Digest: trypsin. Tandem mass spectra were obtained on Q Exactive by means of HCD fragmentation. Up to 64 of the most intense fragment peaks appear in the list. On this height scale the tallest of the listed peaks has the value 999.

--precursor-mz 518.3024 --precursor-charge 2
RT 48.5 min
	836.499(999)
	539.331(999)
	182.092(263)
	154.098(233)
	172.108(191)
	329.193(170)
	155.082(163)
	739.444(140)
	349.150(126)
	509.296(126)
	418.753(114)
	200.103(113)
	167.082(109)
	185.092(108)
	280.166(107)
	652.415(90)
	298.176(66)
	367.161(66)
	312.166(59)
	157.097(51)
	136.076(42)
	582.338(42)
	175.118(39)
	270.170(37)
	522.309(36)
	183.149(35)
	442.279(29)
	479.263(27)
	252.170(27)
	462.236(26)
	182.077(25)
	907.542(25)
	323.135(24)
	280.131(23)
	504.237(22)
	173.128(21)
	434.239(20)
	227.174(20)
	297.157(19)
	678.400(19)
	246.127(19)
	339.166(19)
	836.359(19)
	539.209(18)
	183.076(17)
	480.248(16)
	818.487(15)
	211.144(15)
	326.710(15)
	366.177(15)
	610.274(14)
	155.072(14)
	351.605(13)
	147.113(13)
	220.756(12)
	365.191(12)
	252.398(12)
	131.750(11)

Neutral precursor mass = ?
The expression (m/z − 1.00728) × 2 evaluates to 1034.590 Da.

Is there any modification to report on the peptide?
No modifications to list.

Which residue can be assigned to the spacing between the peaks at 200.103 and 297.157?
The observed gap, 97.054, agrees with the residue mass of proline (P), 97.053.

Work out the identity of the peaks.
175.118 = y1; 329.193 = y3; 442.279 = y4; 539.331 = y5; 270.170 = y5^2+; 652.415 = y6; 326.710 = y6^2+; 739.444 = y7; 836.499 = y8; 418.753 = y8^2+; 907.542 = y9; 200.103 = b2; 297.157 = b3; 312.166 = y3-NH3; 522.309 = y5-NH3; 818.487 = y8-H2O; 182.092 = b2-H2O; 183.076 = b2-NH3; 280.131 = b3-NH3; 366.177 = b4-H2O; 367.161 = b4-NH3; 479.263 = b5-H2O; 480.248 = b5-NH3; 172.108 = a2; 509.296 = p-H2O^2+; 155.082 = int(PG); 157.097 = int(PS-CO); 167.082 = int(PS-H2O); 183.149 = int(LP-CO); 185.092 = int(PS); 211.144 = int(LP); 280.166 = int(PSL-H2O); 298.176 = int(PSL)

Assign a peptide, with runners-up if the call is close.
QAPSLPLPGR
Conf.: 0.99

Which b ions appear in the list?
b2 and b3.

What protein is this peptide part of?
Lysyl oxidase homolog 1 (Loxl1, P97873), residues 96 to 105.

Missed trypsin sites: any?
Missed cleavages: none.

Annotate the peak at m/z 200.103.
The signal at m/z 200.103 is annotated b2: the first 2 residues (QA), charge 1+.